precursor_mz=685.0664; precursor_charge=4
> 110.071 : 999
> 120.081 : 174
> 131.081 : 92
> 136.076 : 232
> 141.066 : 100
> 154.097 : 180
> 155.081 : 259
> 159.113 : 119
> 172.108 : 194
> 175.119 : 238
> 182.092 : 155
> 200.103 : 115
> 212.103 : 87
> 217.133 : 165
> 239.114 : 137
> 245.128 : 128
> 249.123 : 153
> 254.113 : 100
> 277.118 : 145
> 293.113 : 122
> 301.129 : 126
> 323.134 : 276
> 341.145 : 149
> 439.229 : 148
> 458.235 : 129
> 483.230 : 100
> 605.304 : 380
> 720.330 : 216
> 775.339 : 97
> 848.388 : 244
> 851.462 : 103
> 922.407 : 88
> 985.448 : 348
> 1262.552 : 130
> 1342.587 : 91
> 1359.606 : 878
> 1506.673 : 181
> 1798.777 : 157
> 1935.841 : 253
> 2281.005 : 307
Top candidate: QAASVPFTHYEFPGGYHQDFGPER, confident
Mods: none
Molecular formula: C126H169N33O37
Precursor neutral mass: 2736.236 Da
Stretches of unproven order: Q1-A2, A3-V5, P6-T8, Y10-E11, G14-Y16, G21-E23
Fragment assignments: 110.071 [imm. H], 1359.606 [y12], 605.304 [y5], 985.448 [y8], 2281.005 [y19], 155.081 [int. PG], 1935.841 [y16], 848.388 [y7], 175.119 [y1], 136.076 [imm. Y], 720.330 [y6], 172.108 [a2], 1506.673 [y13], 120.081 [imm. F], 217.133 [int. PF-CO], 1798.777 [y15], 182.092 [b2-H2O], 249.123 [int. FT], 341.145 [b4-NH3], 439.229 [b5-H2O], 277.118 [int. EF], 239.114 [int. TH], 1262.552 [y11], 458.235 [y4], 245.128 [int. PF], 301.129 [int. HY], 293.113 [int. YE], 200.103 [b2], 254.113 [b3-NH3], 775.339 [int. PFTHYE], 1342.587 [y12-NH3], 212.103 [int. PGG]

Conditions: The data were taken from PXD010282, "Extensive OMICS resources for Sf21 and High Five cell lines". Organisms in this study: Spodoptera frugiperda and Trichoplusia ni. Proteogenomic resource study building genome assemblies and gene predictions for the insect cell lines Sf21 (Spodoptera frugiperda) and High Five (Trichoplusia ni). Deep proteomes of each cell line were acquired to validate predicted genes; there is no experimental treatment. Sample conditions: strain: Sf21; material: cells; extract: tryptic peptides, high pH reversed-phase prefractionated; method: MaxQuant Andromeda peak list, HCD FTMS. The sample was digested using trypsin. Multiply charged fragments may be listed at their singly charged m/z, since the data were charge-deconvoluted.